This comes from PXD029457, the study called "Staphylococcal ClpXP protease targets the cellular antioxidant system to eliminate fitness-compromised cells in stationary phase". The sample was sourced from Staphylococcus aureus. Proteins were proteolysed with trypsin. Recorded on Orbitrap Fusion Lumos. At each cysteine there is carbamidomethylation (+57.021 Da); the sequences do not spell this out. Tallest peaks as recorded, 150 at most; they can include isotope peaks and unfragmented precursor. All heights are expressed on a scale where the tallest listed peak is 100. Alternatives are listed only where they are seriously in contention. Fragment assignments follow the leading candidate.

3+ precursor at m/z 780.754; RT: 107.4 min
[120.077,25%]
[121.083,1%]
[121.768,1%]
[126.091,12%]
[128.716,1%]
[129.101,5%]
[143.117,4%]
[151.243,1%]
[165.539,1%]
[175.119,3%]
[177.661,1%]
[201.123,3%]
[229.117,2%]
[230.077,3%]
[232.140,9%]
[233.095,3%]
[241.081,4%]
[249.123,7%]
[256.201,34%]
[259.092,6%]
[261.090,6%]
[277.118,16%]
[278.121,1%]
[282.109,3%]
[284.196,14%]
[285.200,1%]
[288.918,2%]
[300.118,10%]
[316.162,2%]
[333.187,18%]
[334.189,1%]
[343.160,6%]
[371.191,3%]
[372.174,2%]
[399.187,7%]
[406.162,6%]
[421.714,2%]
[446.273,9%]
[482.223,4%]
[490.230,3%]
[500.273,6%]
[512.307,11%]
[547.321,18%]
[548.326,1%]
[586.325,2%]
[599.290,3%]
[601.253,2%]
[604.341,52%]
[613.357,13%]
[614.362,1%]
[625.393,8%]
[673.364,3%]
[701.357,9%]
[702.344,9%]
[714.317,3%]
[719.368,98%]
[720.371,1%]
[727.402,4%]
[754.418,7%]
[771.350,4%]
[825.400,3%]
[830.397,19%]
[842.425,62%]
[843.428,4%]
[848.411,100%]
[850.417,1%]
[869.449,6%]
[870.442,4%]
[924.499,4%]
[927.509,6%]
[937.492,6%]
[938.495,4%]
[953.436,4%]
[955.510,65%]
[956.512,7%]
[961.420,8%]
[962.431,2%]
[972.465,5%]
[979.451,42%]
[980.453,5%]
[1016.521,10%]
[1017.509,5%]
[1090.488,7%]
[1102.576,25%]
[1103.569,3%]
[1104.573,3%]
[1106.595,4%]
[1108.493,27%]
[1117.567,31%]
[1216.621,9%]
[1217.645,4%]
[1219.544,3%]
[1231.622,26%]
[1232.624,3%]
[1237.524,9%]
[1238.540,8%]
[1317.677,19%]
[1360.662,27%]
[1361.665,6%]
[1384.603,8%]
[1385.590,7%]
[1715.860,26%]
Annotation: 126.091 (Imm-K(ac)-NH3) | 129.101 (y1-H2O) | 143.117 (a1) | 256.201 (a2) | 284.196 (b2) | 285.200 (b2 13C) | 512.307 (b4) | 625.393 (b5) | 727.402 (b13-H2O++) | 754.418 (y7) | 869.449 (y8) | 870.442 (b16-H2O++) | 924.499 (b8) | 1016.521 (y9) | 1106.595 (b10-H2O) | 1117.567 (y10) | 1216.621 (y11) | 1317.677 (y12) | 1715.860 (y16)
First choice: K(+42.01)IIDIPSDVTVTFDGNHVTVK (prob. 0.90)
Theoretical neutral mass: 2339.2373 Da
Intensity explained: 19%
Source protein: Large ribosomal subunit protein uL6 (rplF, Q99S36)
Protein positions: 7-27